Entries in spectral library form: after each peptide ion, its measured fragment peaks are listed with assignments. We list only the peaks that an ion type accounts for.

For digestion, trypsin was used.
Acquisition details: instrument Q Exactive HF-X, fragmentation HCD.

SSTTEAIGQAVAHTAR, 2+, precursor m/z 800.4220
910.499:100.0 <y9>, 1023.585:32.8 <y10>, 1094.623:25.8 <y11>, 555.309:23.7 <y5>
725.418:20.9 <y7>, 577.254:18.9 <b6>, 559.242:18.2 <b6-H2O>, 484.272:15.5 <y4>
853.478:14.8 <y8>, 654.375:13.1 <y6>, 488.206:11.3 <b5-H2O>, 347.208:11.3 <y3>
791.409:10.1 <precursor-H2O(2+)>, 1223.670:8.9 <y12>, 175.123:8.5 <y1>, 302.139:8.4 <int. TEA>
258.116:8.1 <b3-H2O>, 246.160:6.9 <y2>
Confidence in the match: very high

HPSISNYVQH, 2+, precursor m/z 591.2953
110.073:100.0 <H immonium>, 156.079:89.8 <y1>, 235.123:78.7 <b2>, 267.113:32.4 <y2-NH3>
136.078:18.4 <Y immonium>, 1008.509:18.2 <b9-H2O>, 284.140:16.0 <y2>, 266.128:15.7 <y2-H2O>
522.766:14.4 <y9(2+)>, 1044.521:13.7 <y9>, 747.349:12.7 <y6>, 1026.522:12.4 <b9>
799.388:12.2 <b7>, 880.439:12.0 <b8-H2O>, 947.472:11.9 <y8>, 781.372:10.0 <b7-H2O>
898.455:10.0 <b8>, 101.073:8.1 <Q immonium>, 185.095:7.4 <int. PS>, 636.319:6.9 <b6>
383.210:6.4 <y3>, 929.463:5.8 <y8-H2O>, 157.100:5.8 <int. PS-CO>
Confidence in the match: very high

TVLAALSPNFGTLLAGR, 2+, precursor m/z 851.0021
1045.593:100.0 <y10>, 1132.627:84.2 <y11>, 201.126:42.3 <b2>, 1245.713:36.6 <y12>
438.278:28.7 <b5-H2O>, 314.212:28.4 <b3>, 456.290:25.2 <b5>, 173.131:24.2 <a2>
1316.749:23.5 <y13>, 385.252:18.3 <b4>, 120.083:16.5 <F immonium>, 256.169:12.8 <int. LAA>
343.205:12.7 <int. AALS>, 551.364:11.1 <b6-H2O>, 232.143:10.3 <y2>, 185.131:10.2 <int. LA>
1387.784:9.8 <y14>, 367.241:9.3 <b4-H2O>, 523.300:9.1 <y10(2+)>, 303.182:8.6 <y3>
1228.683:8.4 <y12-NH3>, 175.122:8.2 <y1>, 213.163:7.3 <int. VL>, 569.373:7.2 <b6>
262.122:7.0 <int. NF>, 355.238:6.7 <int. VLAA>, 215.143:6.6 <int. TL>, 199.184:6.4 <int. LL-CO>
416.266:6.3 <y4>, 687.420:5.8 <y7>, 227.178:5.8 <int. LL>, 566.815:5.7 <y11(2+)>
Confidence in the match: very high

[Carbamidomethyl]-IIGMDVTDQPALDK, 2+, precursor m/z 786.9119
143.120:100.0 <a1>, 256.206:89.2 <a2>, 1289.623:37.0 <y12>, 543.322:28.5 <y5>
341.223:27.5 <b3>, 284.201:16.3 <b2>, 887.459:11.1 <y8>, 1101.557:10.9 <y10>
654.357:7.6 <y6-NH3>, 587.294:7.4 <b5>, 986.527:6.7 <y9>, 671.384:6.5 <y6>
262.143:5.6 <y2>, 1402.709:4.9 <y13>, 147.115:4.9 <y1>, 1232.600:4.7 <y11>
397.214:4.6 <int. PALD>, 375.231:3.4 <y3>, 129.104:2.9 <y1-H2O>, 653.376:2.8 <y6-H2O>
304.099:2.0 <int. GMD>, 130.088:1.9 <y1-NH3>, 403.172:1.7 <int. GMDV>, 542.273:1.7 <y10-H2O(2+)>
686.360:1.6 <b6>, 417.187:1.3 <int. IGMD>, 201.126:1.2 <int. VT>, 104.055:1.1 <M immonium>
Confidence in the match: high

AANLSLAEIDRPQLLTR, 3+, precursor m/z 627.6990
756.442:100.0 <y13(2+)>, 656.384:44.8 <y11(2+)>, 712.925:39.9 <y12(2+)>, 257.128:31.2 <b3>
870.006:23.1 <y15(2+)>, 812.985:22.6 <y14(2+)>, 215.142:21.9 <int. LT>, 243.137:19.0 <int. EI>
442.284:18.9 <y7(2+)>, 199.183:17.0 <int. LL-CO>, 620.863:16.0 <y10(2+)>, 143.084:14.3 <b2>
115.089:14.0 <a2>, 200.142:13.9 <int. NL-CO>, 175.122:11.0 <y1>, 186.090:9.2 <int. AN>
556.344:8.8 <y9(2+)>, 228.137:8.3 <int. NL>, 227.178:8.1 <int. LL>, 861.499:6.3 <y15-NH3(2+)>
187.146:6.0 <int. LT-CO>, 197.132:5.8 <int. LT-H2O>, 727.454:5.5 <y6>, 299.175:5.0 <int. ANL>
747.434:4.8 <y13-H2O(2+)>, 201.126:4.8 <int. LS>, 185.131:4.7 <int. LA>
Confidence in the match: very high